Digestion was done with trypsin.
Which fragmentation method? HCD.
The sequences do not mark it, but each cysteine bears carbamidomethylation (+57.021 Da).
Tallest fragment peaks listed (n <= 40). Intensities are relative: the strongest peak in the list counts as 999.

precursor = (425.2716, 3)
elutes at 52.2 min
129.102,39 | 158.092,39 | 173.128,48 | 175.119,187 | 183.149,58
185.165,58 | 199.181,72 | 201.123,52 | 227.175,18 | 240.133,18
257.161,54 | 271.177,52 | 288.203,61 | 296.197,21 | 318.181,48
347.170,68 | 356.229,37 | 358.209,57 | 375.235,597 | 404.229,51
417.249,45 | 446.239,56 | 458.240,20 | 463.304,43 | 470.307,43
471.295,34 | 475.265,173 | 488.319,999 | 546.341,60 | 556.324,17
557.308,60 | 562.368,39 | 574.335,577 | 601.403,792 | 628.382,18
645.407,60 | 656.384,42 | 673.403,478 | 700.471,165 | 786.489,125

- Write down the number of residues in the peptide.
  It has 11 residues.

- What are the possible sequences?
  KQFAVVLLSLR
Reliability: 0.99

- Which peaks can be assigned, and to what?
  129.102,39 ? | 158.092,39 y1-NH3 | 173.128,48 int LS-CO | 175.119,187 y1 | 183.149,58 ?
185.165,58 ? | 199.181,72 int LL-CO | 201.123,52 int LS | 227.175,18 int LL | 240.133,18 b2-NH3
257.161,54 b2 | 271.177,52 y2-NH3 | 288.203,61 y2 | 296.197,21 ? | 318.181,48 int FAV
347.170,68 int QFA | 356.229,37 ? | 358.209,57 y3-NH3 | 375.235,597 y3 | 404.229,51 b3
417.249,45 int FAVV | 446.239,56 int QFAV | 458.240,20 b4-NH3 | 463.304,43 ? | 470.307,43 y4-H2O
471.295,34 y4-NH3 | 475.265,173 b4 | 488.319,999 y4 | 546.341,60 a5 | 556.324,17 b5-H2O
557.308,60 b5-NH3 | 562.368,39 ? | 574.335,577 b5 | 601.403,792 y5 | 628.382,18 ?
645.407,60 a6 | 656.384,42 ? | 673.403,478 b6 | 700.471,165 y6 | 786.489,125 b7

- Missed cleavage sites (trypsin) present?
  The peptide has 1, after K1.